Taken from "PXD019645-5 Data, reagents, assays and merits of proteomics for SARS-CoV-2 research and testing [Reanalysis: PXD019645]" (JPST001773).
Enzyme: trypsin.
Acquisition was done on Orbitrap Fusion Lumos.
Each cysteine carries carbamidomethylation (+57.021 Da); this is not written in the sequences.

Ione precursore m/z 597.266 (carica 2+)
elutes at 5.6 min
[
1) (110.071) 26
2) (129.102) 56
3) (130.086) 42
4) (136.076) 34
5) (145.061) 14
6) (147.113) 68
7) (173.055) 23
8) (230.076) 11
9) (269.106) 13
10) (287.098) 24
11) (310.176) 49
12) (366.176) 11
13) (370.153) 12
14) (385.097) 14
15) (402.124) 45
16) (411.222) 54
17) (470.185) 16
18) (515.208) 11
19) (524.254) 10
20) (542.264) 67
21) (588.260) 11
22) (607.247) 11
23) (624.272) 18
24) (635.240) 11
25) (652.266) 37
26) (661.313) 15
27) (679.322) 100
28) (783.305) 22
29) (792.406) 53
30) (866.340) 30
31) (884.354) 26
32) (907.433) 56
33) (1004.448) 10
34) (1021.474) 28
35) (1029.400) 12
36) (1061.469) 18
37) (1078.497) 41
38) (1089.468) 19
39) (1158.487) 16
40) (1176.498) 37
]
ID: DGNDLHMTYK [confident]
PTMs: none | Elemental formula: C50H76N14O18S | Monoisotopic mass: 1192.5183 Da | Matched intensity: 92% | Order not fixed by the main ion series: none
Peaks accounted for:
[
1) (110.071) 26 [imm. H]
2) (129.102) 56 [y1-H2O+]
3) (130.086) 42 [y1-NH3+]
4) (136.076) 34 [imm. Y]
5) (145.061) 14 [a2+]
6) (147.113) 68 [y1+]
7) (173.055) 23 [b2+]
8) (230.076) 11 [int. ND]
9) (269.106) 13 [int. HM]
10) (287.098) 24 [b3+]
11) (310.176) 49 [y2+]
12) (366.176) 11 [int. DLH]
13) (370.153) 12 [int. HMT]
14) (385.097) 14 [b4-NH3+]
15) (402.124) 45 [b4+]
16) (411.222) 54 [y3+]
17) (470.185) 16 [?]
18) (515.208) 11 [b5+]
19) (524.254) 10 [y4-H2O+]
20) (542.264) 67 [y4+]
21) (588.260) 11 [precursor-H2O++]
22) (607.247) 11 [?]
23) (624.272) 18 [a6+]
24) (635.240) 11 [b6-NH3+]
25) (652.266) 37 [b6+]
26) (661.313) 15 [y5-H2O+]
27) (679.322) 100 [y5+]
28) (783.305) 22 [b7+]
29) (792.406) 53 [y6+]
30) (866.340) 30 [b8-H2O+]
31) (884.354) 26 [b8+]
32) (907.433) 56 [y7+]
33) (1004.448) 10 [y8-NH3+]
34) (1021.474) 28 [y8+]
35) (1029.400) 12 [b9-H2O+]
36) (1061.469) 18 [y9-NH3+]
37) (1078.497) 41 [y9+]
38) (1089.468) 19 [?]
39) (1158.487) 16 [?]
40) (1176.498) 37 [?]
]